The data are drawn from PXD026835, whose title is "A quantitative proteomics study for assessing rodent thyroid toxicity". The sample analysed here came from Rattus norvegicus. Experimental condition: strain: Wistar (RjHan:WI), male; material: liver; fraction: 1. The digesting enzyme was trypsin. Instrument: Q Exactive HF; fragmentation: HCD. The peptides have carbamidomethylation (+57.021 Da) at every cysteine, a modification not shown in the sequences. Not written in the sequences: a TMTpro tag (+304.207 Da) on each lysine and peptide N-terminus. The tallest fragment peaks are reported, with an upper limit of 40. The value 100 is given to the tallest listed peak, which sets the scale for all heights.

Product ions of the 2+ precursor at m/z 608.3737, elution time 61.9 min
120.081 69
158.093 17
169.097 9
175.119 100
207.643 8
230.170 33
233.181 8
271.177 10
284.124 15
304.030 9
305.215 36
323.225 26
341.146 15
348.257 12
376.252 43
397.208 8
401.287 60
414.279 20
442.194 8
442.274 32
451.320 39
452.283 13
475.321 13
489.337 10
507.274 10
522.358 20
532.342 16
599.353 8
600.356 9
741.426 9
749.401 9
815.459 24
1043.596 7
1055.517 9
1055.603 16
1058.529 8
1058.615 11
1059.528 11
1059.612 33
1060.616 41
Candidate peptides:
1. AVGPADIIR [0.99]
Modified residues: only the fixed ones | Monoisotopic mass: 1214.7308 Da | Explained intensity: 44% | Bonds covered: 5 of 8 | Protein match: Probable imidazolonepropionase (Amdhd1, D4AAV1)
Marked peaks: y1-NH3 (158.093) | y1 (175.119) | y2-NH3 (271.177) | internal-PAD (284.124) | cleaved tag (305.215) | internal-GPAD (341.146) | a1 (348.257) | b1 (376.252) | internal-PADI (397.208) | y3 (401.287) | b2 (475.321) | b3 (532.342) | y7 (741.426) | b6 (815.459)